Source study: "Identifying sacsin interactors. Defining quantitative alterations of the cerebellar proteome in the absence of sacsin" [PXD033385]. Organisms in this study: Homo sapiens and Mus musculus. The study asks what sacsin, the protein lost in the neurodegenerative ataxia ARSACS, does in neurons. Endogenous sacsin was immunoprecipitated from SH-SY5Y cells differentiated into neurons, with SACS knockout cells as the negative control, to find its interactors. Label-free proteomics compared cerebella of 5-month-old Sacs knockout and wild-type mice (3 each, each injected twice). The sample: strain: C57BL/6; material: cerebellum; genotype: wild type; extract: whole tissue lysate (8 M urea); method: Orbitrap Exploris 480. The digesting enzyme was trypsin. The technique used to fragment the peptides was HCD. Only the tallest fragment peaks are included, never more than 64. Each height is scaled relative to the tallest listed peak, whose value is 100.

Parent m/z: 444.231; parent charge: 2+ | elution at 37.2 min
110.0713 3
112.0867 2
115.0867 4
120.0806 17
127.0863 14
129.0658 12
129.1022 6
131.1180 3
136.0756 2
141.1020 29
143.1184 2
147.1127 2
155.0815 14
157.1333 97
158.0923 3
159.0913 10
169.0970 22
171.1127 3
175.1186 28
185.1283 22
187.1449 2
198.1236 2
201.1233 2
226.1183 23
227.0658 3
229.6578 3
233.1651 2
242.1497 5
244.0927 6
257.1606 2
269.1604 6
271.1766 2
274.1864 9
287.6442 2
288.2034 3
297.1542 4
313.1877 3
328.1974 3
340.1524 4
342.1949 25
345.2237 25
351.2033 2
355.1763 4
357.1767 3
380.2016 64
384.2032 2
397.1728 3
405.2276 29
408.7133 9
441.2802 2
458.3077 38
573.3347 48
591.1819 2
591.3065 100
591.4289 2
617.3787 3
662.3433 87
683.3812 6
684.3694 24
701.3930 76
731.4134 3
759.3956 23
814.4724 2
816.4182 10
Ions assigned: {"175.1186": "y1+", "274.1864": "y2+", "405.2276": "y3+", "591.3065": "y4+", "662.3433": "y5+", "759.3956": "y6+", "380.2016": "y6++", "816.4182": "y7+", "408.7133": "y7++", "129.0658": "b2+", "226.1183": "b3+", "297.1542": "b4+", "158.0923": "y1-NH3+", "257.1606": "y2-NH3+", "287.6442": "y4-NH3++", "198.1236": "a3+", "269.1604": "a4+", "127.0863": "internal-GP-CO", "141.1020": "internal-PA-CO", "155.0815": "internal-GP", "169.0970": "internal-PA", "355.1763": "internal-PAW", "112.0867": "immonium R-NH3", "159.0913": "immonium W"}
Best candidate: AGPAWMVR 99%
PTMs: none | Elemental formula: C40H62N12O9S | Calculated mass: 886.4483 Da | Bond coverage: 7 of 7 | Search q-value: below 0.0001 | Source protein: Microtubule-associated protein 6 (Map6, Q7TSJ2)
Apparently also in the isolation window: ALQDLGLR (2+, m/z 443.26): b2+ 185.1283, y2+ 288.2034, b3+ 313.1877, y3+ 345.2237, y4+ 458.3077, y5+ 573.3347, y6+ 701.3930, y7+ 814.4724